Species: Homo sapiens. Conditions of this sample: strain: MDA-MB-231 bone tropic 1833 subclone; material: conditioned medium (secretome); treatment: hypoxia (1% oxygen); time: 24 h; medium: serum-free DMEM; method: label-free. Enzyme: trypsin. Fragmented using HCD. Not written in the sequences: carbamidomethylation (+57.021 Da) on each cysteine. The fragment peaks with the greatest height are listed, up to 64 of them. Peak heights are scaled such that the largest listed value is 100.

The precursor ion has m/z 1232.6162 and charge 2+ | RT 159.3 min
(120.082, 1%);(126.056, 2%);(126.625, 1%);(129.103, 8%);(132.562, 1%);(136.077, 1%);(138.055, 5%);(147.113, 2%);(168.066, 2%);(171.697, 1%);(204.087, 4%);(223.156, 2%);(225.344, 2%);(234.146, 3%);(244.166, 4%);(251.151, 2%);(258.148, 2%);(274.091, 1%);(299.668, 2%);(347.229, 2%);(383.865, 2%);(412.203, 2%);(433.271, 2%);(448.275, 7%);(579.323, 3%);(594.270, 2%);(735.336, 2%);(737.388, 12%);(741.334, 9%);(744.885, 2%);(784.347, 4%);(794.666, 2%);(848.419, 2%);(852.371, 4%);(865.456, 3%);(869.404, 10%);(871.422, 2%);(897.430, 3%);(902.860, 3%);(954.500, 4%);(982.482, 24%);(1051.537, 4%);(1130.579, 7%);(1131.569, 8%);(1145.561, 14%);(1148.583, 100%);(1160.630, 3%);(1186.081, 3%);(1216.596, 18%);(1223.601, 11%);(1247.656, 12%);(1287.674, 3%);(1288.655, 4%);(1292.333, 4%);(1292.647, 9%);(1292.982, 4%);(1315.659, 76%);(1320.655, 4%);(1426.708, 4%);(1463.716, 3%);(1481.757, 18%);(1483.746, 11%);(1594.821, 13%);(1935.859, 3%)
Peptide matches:
#1 KAFCSFQIYAVPWQGTMTLSK as its M+1 isotope (0.90)
Modifications: only the fixed ones; Elemental formula: C114H171N27O30S2; Intensity explained: 77%; Backbone bonds with an ion: 15 of 20; Protein match: Cystatin-C (CST3, P01034); Location: 120-140; Taxon: Homo sapiens; Measured neutral mass: 2463.218 Da (M+1 peak); Stretches of unproven order: K1-S5, G15-T16
Marked peaks: 147.113 is y1 | 234.146 is y2 | 347.229 is y3 | 448.275 is y4 | 579.323 is y5 | 737.388 is y7 | 865.456 is y8 | 1051.537 is y9 | 1148.583 is y10 | 1247.656 is y11 | 1481.757 is y13 | 1594.821 is y14 | 594.270 is b5 | 741.334 is b6 | 869.404 is b7 | 982.482 is b8 | 1145.561 is b9 | 1216.596 is b10 | 1315.659 is b11 | 129.103 is y1-18 | 848.419 is y8-17 | 1130.579 is y10-18 | 1131.569 is y10-17 | 1463.716 is y13-18 | 852.371 is b7-17 | 1223.601 is precursor-17^2+ | 412.203 is PWQ internal | 120.082 is imm(F) | 136.077 is imm(Y)